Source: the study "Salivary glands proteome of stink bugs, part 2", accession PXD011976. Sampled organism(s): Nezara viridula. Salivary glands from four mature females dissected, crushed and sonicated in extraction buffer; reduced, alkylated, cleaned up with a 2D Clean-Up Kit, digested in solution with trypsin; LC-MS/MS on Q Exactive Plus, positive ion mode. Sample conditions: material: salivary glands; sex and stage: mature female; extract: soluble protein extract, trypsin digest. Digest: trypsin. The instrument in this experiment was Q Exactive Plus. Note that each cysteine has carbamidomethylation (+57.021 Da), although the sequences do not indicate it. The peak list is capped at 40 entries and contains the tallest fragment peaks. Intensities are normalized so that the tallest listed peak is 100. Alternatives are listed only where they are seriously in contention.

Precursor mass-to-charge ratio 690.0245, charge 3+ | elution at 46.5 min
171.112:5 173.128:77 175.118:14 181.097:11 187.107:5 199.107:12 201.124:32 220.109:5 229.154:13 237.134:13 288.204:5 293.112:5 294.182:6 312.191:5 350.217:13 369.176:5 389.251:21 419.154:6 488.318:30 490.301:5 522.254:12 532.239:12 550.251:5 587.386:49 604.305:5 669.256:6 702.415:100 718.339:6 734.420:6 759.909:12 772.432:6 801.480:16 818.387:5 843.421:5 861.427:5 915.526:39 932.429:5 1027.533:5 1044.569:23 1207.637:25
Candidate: SIEGYPTLYENVDVVTIR (near certain)
Modified residues: none; Calculated mass: 2067.0524 Da; Error: -0.4 ppm; Organism: Nezara viridula; Order not shown by the fragments: S1-I2, E3-Y5, P6-L8
Fragment ions: 702.415 y6, 173.128 a2, 587.386 y5, 915.526 y8, 201.124 b2, 488.318 y4, 1207.637 y10, 1044.569 y9, 389.251 y3, 801.480 y7, 175.118 y1, 759.909 y13(2+), 522.254 a5, 532.239 b5-H2O, 199.107 internal PT, 181.097 internal PT-H2O, 294.182 internal PTL-H2O, 718.339 internal PTLYEN, 171.112 internal PT-CO, 312.191 internal PTL, 550.251 b5, 843.421 b8-H2O, 369.176 b4-H2O, 1027.533 y9-NH3, 293.112 internal YE, 288.204 y2, 861.427 b8